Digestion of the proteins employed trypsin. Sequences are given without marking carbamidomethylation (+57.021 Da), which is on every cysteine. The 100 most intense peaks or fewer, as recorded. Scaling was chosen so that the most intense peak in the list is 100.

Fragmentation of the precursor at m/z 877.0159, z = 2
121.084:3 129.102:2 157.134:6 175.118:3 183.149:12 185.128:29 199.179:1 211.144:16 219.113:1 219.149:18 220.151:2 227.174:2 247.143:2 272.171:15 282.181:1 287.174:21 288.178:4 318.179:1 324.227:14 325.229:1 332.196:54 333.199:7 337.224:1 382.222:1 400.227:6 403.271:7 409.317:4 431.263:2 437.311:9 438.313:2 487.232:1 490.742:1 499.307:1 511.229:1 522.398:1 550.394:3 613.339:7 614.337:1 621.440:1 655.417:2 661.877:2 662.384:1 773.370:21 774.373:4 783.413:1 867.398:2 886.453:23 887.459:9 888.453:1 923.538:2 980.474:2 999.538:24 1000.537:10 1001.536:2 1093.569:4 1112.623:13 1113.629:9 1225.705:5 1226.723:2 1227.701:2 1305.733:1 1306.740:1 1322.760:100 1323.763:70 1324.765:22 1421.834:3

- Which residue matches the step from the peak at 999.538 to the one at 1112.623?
  The residue matching the gap of 113.085 is leucine or isoleucine (L/I), residue mass 113.084.

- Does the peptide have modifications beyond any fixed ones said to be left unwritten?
  No, none.

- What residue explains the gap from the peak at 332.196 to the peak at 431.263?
  The spacing of 99.067 matches valine (V), whose residue mass is 99.068.

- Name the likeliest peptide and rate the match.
  - LAFVPLLLLCNVQPR - very strong

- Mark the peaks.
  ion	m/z
y1	175.118
y2	272.171
y3	400.227
y5	613.339
y6	773.370
y7	886.453
y8	999.538
y9	1112.623
y10	1225.705
y11	1322.760
y11 2+	661.877
y12	1421.834
b2	185.128
b3	332.196
b4	431.263
y11-NH3	1305.733
a2	157.134
a4	403.271
int(PL-CO)	183.149
int(LL-CO)	199.179
int(PL)	211.144
int(AF)	219.113
int(FV-CO)	219.149
int(LL)	227.174
int(FV)	247.143
int(AFV)	318.179
int(PLL)	324.227
int(PLLL)	437.311
int(LCNV)	487.232
int(PLLLL)	550.394
int(FV-CO) isotope	220.151
int(PLL) isotope	325.229
b3 isotope	333.199
int(PLLL) isotope	438.313
y5 isotope	614.337
y11 2+ isotope	662.384
y6 isotope	774.373
y7 isotope	887.459
y8 isotope	1000.537
y8 2nd isotope	1001.536
y9 isotope	1113.629
y11-NH3 isotope	1306.740
y11 isotope	1323.763
y11 2nd isotope	1324.765

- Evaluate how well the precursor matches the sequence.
  The expected m/z is 877.0133, making the error +3.0 ppm.

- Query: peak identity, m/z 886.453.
  The peak at m/z 886.453 comes from y7, that is, the last 7 residues (LCNVQPR), charge 1+.

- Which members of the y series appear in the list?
  y1, y2, y3, y5, y6, y7, y8, y9, y10, y11 and y12.